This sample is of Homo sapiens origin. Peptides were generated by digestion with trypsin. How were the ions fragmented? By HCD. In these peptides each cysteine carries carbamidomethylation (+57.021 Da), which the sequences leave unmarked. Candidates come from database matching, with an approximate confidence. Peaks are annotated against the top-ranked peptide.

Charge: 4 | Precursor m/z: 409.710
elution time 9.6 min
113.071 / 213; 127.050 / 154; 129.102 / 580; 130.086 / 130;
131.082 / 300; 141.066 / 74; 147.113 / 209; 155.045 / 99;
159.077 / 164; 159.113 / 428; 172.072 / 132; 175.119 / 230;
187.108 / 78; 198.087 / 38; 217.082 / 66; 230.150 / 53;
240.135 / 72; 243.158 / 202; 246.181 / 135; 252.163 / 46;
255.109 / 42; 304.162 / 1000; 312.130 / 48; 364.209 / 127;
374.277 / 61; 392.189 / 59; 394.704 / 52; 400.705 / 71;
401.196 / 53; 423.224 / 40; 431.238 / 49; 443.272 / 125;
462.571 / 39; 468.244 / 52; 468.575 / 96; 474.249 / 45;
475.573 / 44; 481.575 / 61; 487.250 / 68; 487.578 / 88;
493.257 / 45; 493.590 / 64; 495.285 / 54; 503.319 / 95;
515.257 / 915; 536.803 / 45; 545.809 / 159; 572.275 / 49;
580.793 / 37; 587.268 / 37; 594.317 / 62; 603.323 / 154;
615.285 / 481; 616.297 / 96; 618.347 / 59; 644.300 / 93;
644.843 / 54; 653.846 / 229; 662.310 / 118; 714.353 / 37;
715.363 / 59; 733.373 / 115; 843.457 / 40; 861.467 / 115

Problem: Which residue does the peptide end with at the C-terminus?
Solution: Lysine, symbol K.

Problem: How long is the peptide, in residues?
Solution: A total of 15 residues.

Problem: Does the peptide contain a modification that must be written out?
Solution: No, there is none to report.

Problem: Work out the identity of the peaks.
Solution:
* 129.102 = y1-H2O
* 131.082 = a2
* 653.846 = y11^2
* 147.113 = y1
* 243.158 = y4-H2O^2
* 159.077 = b2
* 545.809 = y9^2
* 603.323 = y10^2
* 246.181 = y2
* 130.086 = y1-NH3
* 364.209 = y9^3
* 733.373 = y6
* 861.467 = y7
* 503.319 = y4
* 141.066 = b2-H2O
* 487.250 = internal KKDD
* 493.590 = y13^3 M+1
* 594.317 = y10-H2O^2
* 374.277 = y3
* 618.347 = y5
* 715.363 = y6-H2O
* 644.843 = y11-H2O^2
* 495.285 = y8^2
* 431.238 = y7^2
* 312.130 = b4-H2O
* 252.163 = y4^2
* 536.803 = y9-H2O^2
* 493.257 = y13^3
* 474.249 = y12^3
* 843.457 = y7-H2O
* 198.087 = b3-H2O

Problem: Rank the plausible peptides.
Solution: GTGNTDTKKDDEKVK
Match probability: 99%